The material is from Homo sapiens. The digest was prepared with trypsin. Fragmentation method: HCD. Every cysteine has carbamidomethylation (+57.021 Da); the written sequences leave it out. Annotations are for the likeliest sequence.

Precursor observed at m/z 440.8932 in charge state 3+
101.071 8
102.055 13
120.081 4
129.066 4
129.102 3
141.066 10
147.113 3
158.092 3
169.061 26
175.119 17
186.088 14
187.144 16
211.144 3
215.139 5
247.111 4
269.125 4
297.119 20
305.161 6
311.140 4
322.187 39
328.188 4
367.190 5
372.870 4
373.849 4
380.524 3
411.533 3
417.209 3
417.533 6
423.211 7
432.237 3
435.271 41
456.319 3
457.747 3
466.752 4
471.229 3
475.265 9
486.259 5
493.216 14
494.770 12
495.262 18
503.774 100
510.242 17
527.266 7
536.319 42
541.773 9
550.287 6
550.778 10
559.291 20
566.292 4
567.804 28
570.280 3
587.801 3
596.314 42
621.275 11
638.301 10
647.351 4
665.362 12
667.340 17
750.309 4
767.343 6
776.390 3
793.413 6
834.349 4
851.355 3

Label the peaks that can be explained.
101.071: imm Q
102.055: a_1
120.081: imm F
158.092: y_1-NH3
169.061: b_2-H2O
175.119: y_1
186.088: GQ internal
187.144: TL-CO internal
215.139: TL internal
297.119: b_3-H2O
305.161: y_2-NH3
322.187: y_2
435.271: y_3
466.752: y_7-NH3++
471.229: GRQE internal
475.265: y_7++
494.770: y_8-H2O++
495.262: y_8-NH3++
503.774: y_8++
510.242: b_5-H2O
536.319: y_4
559.291: y_9-NH3++
567.804: y_9++
587.801: y_10-NH3++
596.314: y_10++
638.301: b_6-H2O
647.351: y_5-H2O
665.362: y_5
767.343: b_7-H2O
776.390: y_6-NH3
793.413: y_6

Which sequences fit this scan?
EGQGRQETLFR, probability 0.99

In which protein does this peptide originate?
Tumor necrosis factor ligand superfamily member 13 (TNFSF13, O75888), residues 185 to 195.

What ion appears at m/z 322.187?
m/z 322.187 is identified as y_2, representing the last 2 residues (FR), charge 1+.